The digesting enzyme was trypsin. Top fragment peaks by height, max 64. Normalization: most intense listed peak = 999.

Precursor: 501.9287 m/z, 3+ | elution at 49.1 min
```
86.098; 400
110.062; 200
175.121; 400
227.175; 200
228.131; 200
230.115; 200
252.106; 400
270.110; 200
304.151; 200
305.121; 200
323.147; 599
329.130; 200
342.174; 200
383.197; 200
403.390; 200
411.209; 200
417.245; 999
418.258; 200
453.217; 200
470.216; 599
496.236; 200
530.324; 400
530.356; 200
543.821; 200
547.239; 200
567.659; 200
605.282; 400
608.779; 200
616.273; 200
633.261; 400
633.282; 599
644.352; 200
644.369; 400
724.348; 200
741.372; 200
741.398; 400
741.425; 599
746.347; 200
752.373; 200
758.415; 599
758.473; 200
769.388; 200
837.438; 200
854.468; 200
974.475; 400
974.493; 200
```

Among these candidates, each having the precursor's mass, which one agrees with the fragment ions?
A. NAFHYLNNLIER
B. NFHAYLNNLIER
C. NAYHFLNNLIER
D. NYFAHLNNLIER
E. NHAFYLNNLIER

E, namely NHAFYLNNLIER. Series b and y, matched ions: 8 for A, 8 for B, 7 for C, 7 for D and 10 for E.

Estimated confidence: very high, 99%
Fragment annotation: imm L/I at 86.098, y1 at 175.121, internal LI at 227.175, b2 at 252.106, b3 at 323.147, y3 at 417.245, b4 at 470.216, y4 at 530.324, a5 at 605.282, b5 at 633.282, y5 at 644.369, y6-NH3 at 741.398, b6 at 746.347, y6 at 758.415, y7-NH3 at 854.468